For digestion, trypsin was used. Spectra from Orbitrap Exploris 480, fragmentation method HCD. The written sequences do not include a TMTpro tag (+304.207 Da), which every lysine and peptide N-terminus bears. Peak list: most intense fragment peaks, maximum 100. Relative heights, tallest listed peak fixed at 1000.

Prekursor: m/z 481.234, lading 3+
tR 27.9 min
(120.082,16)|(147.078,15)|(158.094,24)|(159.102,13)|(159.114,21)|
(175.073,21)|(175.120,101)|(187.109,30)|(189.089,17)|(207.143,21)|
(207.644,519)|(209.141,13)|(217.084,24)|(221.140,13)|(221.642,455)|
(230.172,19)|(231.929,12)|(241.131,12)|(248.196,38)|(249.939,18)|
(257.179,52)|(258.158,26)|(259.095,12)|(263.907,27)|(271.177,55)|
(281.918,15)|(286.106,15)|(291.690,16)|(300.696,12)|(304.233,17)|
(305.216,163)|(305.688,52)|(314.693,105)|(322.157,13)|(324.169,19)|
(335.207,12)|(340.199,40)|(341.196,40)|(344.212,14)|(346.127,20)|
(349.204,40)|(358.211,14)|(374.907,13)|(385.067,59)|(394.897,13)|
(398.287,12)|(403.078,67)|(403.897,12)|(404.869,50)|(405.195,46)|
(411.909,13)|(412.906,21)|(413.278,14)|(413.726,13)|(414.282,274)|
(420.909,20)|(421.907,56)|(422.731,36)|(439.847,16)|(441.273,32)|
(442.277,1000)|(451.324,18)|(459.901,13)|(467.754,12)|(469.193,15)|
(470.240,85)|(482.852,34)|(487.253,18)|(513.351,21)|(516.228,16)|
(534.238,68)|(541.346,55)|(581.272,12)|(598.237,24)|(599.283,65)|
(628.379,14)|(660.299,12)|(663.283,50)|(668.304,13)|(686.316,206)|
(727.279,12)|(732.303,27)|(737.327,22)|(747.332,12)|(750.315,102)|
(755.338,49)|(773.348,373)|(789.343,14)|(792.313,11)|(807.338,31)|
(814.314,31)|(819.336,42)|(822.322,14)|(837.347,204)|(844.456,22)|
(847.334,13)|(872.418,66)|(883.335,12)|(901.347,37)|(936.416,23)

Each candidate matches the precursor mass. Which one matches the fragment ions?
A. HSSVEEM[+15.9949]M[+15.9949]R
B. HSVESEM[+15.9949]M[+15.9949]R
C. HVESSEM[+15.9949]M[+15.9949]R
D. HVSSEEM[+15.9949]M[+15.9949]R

Option D: HVSSEEM[+15.9949]M[+15.9949]R. Tally of matched b and y ions: 11 for A, 12 for B, 12 for C and 17 for D.

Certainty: 99%
Peak assignments: 147.078: int(SS-CO); 158.094: y1-NH3; 159.114: int(VS-CO); 175.073: int(SS); 175.120: y1; 187.109: int(VS); 189.089: int(SE-CO); 217.084: int(SE); 221.642: b1^2+; 258.158: y2-CH4SO; 259.095: int(EE); 271.177: b2^2+; 305.216: whole tag; 305.688: b3-H2O^2+; 314.693: b3^2+; 322.157: y2; 346.127: int(SEE); 349.204: b4-H2O^2+; 358.211: b4^2+; 405.195: y3-CH4SO; 413.726: b5-H2O^2+; 414.282: a1; 422.731: b5^2+; 442.277: b1; 459.901: prec-CH4SO^3+; 469.193: y3; 487.253: b6^2+; 513.351: a2; 534.238: y4-CH4SO; 541.346: b2; 598.237: y4; 628.379: b3; 663.283: y5-CH4SO; 727.279: y5; 750.315: y6-CH4SO; 814.314: y6; 837.347: y7-CH4SO; 844.456: b5; 883.335: y7-H2O; 901.347: y7; 936.416: y8-CH4SO